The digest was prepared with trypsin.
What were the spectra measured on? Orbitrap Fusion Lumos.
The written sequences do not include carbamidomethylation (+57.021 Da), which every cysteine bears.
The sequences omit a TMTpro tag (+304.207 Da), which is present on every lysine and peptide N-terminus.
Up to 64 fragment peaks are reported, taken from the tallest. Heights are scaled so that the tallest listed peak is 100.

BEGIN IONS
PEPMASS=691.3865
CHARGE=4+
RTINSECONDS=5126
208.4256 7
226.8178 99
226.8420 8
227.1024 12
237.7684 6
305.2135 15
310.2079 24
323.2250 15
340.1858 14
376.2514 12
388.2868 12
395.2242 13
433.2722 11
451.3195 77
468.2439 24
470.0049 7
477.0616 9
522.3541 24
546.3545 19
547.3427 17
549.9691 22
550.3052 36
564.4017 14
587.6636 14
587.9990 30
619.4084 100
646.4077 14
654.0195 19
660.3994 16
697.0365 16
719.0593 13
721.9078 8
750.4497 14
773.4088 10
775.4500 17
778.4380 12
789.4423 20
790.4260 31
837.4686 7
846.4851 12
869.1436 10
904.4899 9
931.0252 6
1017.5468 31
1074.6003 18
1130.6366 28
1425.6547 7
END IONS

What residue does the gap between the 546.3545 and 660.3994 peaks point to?
The distance between the peaks is 114.0449, which fits the residue mass of asparagine (N), 114.0429.

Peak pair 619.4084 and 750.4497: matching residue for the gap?
The step is 131.0413; methionine (M) has residue mass 131.0405 and matches it.

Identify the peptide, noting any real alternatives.
AGLNEIN[+0.9840]LPELQAGSSIMPAK [good, 95%]

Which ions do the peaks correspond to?
619.4084 y3, 451.3195 y1, 1017.5468 b7, 1130.6366 b8, 468.2439 int PELQ, 522.3541 y2, 310.2079 y3²⁺, 789.4423 b5, 546.3545 b3, 660.3994 b4, 305.2135 tag ion, 340.1858 int LPE, 750.4497 y4, 376.2514 b1, 227.1024 int PE, 433.2722 b2